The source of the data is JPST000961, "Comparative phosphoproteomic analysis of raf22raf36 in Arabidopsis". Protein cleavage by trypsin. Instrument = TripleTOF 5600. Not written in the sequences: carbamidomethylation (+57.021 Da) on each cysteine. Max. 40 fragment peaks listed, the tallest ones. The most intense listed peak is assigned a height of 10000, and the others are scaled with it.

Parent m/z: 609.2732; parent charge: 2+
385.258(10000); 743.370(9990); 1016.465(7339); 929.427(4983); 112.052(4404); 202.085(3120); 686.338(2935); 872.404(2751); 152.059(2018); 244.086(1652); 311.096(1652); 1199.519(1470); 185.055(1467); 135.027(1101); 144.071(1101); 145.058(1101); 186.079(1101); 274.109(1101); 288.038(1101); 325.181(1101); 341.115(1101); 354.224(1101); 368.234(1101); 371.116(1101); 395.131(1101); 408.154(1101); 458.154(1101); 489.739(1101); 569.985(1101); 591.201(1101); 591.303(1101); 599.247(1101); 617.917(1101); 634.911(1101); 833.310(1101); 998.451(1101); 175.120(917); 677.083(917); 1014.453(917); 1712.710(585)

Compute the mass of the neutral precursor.
The expression (m/z − 1.00728) × 2 evaluates to 1216.532 Da.

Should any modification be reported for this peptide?
No, there is none to report.

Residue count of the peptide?
12 residues long.

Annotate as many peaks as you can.
175.120: y1, 385.258: y3, 686.338: y6, 743.370: y7, 872.404: y8, 929.427: y9, 1016.465: y10, 202.085: b2, 368.234: y3-NH3, 998.451: y10-H2O, 185.055: b2-NH3, 458.154: b5-NH3

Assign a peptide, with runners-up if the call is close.
SNSGEGGEDPIR
Confidence: 99%

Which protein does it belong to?
Ferredoxin-dependent glutamate synthase 1, chloroplastic/mitochondrial (GLU1, Q9ZNZ7), residues 1000 to 1011; number of other genes with the same peptide: 5.

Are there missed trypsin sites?
It has none.